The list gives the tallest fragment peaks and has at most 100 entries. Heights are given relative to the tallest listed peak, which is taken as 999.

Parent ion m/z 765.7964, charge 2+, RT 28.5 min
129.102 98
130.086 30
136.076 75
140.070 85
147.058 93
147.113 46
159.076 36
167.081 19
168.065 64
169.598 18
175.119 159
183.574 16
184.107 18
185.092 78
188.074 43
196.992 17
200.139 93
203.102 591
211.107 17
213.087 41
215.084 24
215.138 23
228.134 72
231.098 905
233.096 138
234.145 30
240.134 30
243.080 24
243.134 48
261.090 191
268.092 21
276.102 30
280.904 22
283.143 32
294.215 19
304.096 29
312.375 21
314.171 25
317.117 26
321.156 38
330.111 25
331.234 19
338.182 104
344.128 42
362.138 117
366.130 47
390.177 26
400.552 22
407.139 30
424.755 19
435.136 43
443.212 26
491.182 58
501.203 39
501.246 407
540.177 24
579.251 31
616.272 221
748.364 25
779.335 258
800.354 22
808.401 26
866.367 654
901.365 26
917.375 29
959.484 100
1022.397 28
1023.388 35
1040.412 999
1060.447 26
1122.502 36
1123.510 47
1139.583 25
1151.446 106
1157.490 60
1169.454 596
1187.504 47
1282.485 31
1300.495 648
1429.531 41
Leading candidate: TEMEC[Propionamide]SYDYYR 90%
Modifications: propionamide on C5; Formula: C65H91N15O24S2; Backbone bonds with an ion: 10 of 10; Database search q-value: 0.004; Measured neutral mass: 1529.578 Da
Fragment assignments: 136.08 Y immonium | 175.12 y1 | 203.10 a2 | 213.09 b2-H2O | 231.10 b2 | 233.10 internal EM-CO | 243.08 internal EM-H2O | 261.09 internal EM | 276.10 internal EC[Propionamide]-CO | 304.10 internal EC[Propionamide] | 321.16 y2-NH3 | 338.18 y2 | 344.13 b3-H2O | 362.14 b3 | 366.13 internal SYD | 435.14 internal MEC[Propionamide] | 491.18 b4 | 501.25 y3 | 540.18 internal C[Propionamide]SYD | 616.27 y4 | 779.34 y5 | 866.37 y6 | 1022.40 y7-H2O | 1023.39 y7-NH3 | 1040.41 y7 | 1151.45 y8-H2O | 1169.45 y8 | 1282.49 y9-H2O | 1300.50 y9 | 1429.53 y10

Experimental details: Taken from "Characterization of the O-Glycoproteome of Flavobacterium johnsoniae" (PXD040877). Organism(s): Flavobacterium johnsoniae UW101. Experimental condition: strain: UW101; extract: SDS-PAGE gel bands, trypsin digest. Enzyme: trypsin. What were the spectra measured on? Orbitrap Fusion Lumos.